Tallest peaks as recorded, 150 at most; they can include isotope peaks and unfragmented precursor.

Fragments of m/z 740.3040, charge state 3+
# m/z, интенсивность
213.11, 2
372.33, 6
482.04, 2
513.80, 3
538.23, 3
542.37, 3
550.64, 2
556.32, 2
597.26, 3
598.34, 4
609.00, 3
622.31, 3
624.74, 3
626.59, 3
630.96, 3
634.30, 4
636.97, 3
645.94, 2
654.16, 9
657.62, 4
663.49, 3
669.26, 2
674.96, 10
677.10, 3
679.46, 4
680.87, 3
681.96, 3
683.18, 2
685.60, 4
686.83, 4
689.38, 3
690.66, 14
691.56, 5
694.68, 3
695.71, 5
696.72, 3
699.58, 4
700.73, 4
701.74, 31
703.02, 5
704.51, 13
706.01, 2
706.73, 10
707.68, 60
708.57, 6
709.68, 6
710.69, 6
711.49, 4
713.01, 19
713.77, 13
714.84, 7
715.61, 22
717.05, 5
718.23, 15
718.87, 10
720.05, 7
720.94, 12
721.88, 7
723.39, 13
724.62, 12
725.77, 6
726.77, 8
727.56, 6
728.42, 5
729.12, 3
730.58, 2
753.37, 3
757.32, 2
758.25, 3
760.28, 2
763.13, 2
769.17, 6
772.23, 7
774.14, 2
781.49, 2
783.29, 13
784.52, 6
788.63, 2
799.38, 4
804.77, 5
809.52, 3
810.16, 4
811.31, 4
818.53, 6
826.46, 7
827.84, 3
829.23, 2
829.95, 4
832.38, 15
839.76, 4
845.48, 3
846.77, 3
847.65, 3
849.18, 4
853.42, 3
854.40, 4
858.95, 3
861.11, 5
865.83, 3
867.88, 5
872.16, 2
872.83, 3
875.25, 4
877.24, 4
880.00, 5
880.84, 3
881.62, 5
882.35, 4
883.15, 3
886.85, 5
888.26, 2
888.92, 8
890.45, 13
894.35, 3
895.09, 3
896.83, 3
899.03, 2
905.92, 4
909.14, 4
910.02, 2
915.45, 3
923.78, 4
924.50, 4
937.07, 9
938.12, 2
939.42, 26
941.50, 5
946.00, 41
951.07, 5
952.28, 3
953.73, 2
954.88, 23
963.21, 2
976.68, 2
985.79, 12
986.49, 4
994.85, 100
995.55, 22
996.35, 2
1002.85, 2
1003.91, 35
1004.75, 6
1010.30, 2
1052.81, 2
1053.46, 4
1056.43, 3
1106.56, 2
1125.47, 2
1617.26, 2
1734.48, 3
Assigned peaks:
ion	m/z
y3	372.33
y5	542.37
y6	689.38
y7	818.53
y13 2+	832.38
y15 2+	939.42
y16 2+	1003.91
b2	213.11
b5	556.32
b14	1734.48
y13-H3PO4 2+	783.29
y15-H3PO4 2+	890.45
y16-H3PO4 2+	954.88
y16-H2O 2+	994.85
b8-H3PO4	854.40
precursor-H3PO4 3+	707.68
Match: IVETINS(+79.97)DS(+79.97)DS(+79.97)EFGIPKK
ID confidence: 0.90
Calculated monoisotopic mass: 2217.8885 Da | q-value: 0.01 | Neutral mass: 2217.890 Da | Residues the ladder does not order: I1-V2, T4-I5, N6-S11, P16-K18

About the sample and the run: The origin of the sample is Mus musculus. Conditions of this sample: material: secondary neurospheres (neural stem cells). Peptides were produced with trypsin as the protease. MS used: LTQ Orbitrap. Fragment masses are of low resolution, good to about 0.5 m/z.